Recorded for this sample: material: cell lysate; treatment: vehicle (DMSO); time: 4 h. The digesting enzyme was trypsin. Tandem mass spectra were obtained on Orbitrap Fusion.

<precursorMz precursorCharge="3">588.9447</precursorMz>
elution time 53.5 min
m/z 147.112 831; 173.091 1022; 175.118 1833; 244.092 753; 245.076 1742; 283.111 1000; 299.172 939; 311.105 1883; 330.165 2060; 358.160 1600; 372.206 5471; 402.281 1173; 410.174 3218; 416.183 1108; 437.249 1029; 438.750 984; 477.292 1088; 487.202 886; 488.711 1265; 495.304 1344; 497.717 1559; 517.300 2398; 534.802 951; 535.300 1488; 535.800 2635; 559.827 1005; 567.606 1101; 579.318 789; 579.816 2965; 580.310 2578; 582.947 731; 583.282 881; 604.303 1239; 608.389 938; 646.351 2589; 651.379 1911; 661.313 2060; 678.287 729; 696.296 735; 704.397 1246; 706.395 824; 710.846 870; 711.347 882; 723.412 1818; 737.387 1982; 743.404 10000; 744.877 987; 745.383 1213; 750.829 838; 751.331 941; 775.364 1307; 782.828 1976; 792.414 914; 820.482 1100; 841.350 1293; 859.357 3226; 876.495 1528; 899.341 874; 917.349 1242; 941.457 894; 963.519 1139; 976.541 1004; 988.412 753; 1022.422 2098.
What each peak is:
175.12: y1
402.28: y3
646.35: y5
743.40: y6
372.21: y6^2
661.31: y10^2
710.85: y11^2
775.36: y12^2
696.30: b7
859.36: b8
1022.42: b9
678.29: b7-H2O
841.35: b8-H2O
330.17: int TEV
711.35: y11^2+i
Best match: GGTEVHDYYPEDVKR (99%)
Precursor error: +0.4 ppm | Cleavages seen: 9 of 14 | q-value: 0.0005 | Protein's organism: [Clostridium] asparagiforme